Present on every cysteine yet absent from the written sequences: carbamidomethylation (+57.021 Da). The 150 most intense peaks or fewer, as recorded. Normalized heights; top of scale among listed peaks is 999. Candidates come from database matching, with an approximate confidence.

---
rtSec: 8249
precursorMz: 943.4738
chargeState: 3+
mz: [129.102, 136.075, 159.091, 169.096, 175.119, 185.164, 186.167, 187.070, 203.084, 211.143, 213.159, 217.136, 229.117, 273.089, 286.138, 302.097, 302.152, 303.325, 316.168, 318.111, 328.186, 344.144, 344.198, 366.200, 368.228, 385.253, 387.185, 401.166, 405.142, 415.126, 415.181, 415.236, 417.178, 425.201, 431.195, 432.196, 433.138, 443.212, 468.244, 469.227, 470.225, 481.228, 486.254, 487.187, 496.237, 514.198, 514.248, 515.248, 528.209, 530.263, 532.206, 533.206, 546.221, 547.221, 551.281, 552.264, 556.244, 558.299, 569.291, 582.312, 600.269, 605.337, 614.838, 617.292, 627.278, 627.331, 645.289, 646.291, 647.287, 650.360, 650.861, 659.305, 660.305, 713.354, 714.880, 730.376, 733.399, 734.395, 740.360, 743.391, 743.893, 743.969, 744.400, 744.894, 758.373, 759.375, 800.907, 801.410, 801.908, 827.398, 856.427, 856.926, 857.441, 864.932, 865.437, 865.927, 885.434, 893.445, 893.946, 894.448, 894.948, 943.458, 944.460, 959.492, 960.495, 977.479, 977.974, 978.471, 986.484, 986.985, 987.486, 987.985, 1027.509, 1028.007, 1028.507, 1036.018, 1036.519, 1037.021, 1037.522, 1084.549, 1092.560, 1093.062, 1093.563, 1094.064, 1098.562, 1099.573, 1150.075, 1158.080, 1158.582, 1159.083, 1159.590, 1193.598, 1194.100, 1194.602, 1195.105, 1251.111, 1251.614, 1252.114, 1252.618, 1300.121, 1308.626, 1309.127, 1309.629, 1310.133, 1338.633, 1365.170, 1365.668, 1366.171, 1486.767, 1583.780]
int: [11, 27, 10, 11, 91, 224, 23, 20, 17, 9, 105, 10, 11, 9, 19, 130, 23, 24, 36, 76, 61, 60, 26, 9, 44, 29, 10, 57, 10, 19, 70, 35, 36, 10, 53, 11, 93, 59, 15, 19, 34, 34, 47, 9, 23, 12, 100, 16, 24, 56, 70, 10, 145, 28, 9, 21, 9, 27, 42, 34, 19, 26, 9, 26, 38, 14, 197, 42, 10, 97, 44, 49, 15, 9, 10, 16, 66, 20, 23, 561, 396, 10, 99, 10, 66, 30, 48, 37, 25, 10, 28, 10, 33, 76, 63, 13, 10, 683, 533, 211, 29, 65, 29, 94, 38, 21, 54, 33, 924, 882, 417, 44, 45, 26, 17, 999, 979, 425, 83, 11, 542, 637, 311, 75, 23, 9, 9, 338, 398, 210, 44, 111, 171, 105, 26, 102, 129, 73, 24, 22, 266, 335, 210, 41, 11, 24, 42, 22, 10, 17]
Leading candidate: VLDDAMIVWGQN[Deamidated]GEALRPEQGYPIR
Confidence: confident
Formula: C125H194N34O39S; Precursor mass error: +1.2 ppm; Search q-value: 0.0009; Order not fixed by the main ion series: P18-E19, G21-Y22, P23-I24
Peak assignments:
y1 175.119
y3 385.253
y5 605.337
y6 733.399
y8 959.492
y9++ 558.299
y10++ 614.838
y11++ 650.360
y12++ 714.880
y13++ 743.391
y14++ 800.907
y15++ 864.932
y16++ 893.445
y17++ 986.484
y18++ 1036.018
y19++ 1092.560
y20++ 1158.080
y21++ 1193.598
y22++ 1251.111
y23++ 1308.626
y24++ 1365.170
b2 213.159
b3 328.186
b4 443.212
b5 514.248
b6 645.289
b7 758.373
b8 857.441
y3-NH3 368.228
y9-NH3 1098.562
y14-NH3 1583.780
y15-NH3++ 856.427
y17-H2O++ 977.479
y17-NH3++ 977.974
y18-NH3++ 1027.509
y23-NH3++ 1300.121
b4-H2O 425.201
b5-H2O 496.237
b6-H2O 627.278
b7-H2O 740.360
a2 185.164
a5 486.254
a6 617.292
a7 730.376
int DA 187.070
int AM 203.084
int PI 211.143
int LD 229.117
int DDA 302.097
int AMI 316.168
int DAM 318.111
int LDD 344.144
int MIV 344.198
int LDDA 415.181
int AMIV 415.236
int DAMI 431.195
int DDAM 433.138
imm Y 136.075
imm W 159.091
a2 13C 186.167
int DAMI 13C 432.196
b5 13C 515.248
b6 13C 646.291
y11++ 13C 650.861
y13++ 13C 743.893
y13++ 13C2 744.400
b7 13C 759.375
y14++ 13C 801.410
y14++ 13C2 801.908
y15-NH3++ 13C 856.926
y15++ 13C 865.437
y16++ 13C 893.946
y16++ 13C2 894.448
y16++ 13C3 894.948
y8 13C 960.495
y17-NH3++ 13C 978.471
y17++ 13C 986.985
y17++ 13C2 987.486
y17++ 13C3 987.985
y18-NH3++ 13C 1028.007
y18-NH3++ 13C2 1028.507
y18++ 13C 1036.519
y18++ 13C2 1037.021
y18++ 13C3 1037.522
y19++ 13C 1093.062
y19++ 13C2 1093.563
y19++ 13C3 1094.064
y9-NH3 13C 1099.573
y20++ 13C 1158.582
y20++ 13C2 1159.083
y20++ 13C3 1159.590
y21++ 13C 1194.100
y21++ 13C2 1194.602
y21++ 13C3 1195.105
y22++ 13C 1251.614
y22++ 13C2 1252.114
y22++ 13C3 1252.618
y23++ 13C 1309.127
y23++ 13C2 1309.629
y23++ 13C3 1310.133
y24++ 13C 1365.668
y24++ 13C2 1366.171

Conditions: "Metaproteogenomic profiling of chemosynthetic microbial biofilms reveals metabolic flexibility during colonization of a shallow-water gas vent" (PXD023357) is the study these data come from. Conditions of this sample: organism: microbial mat metagenome (Epsilon- and Gammaproteobacteria); material: filamentous microbial biofilm; setting: shallow-water marine gas vent, about 3 m depth; extract: total protein, Laemmli buffer and urea, in-gel trypsin digest; method: label-free nanoLC-MS/MS, C18, Q Exactive HF, data-dependent acquisition. Proteins were cut into peptides with trypsin.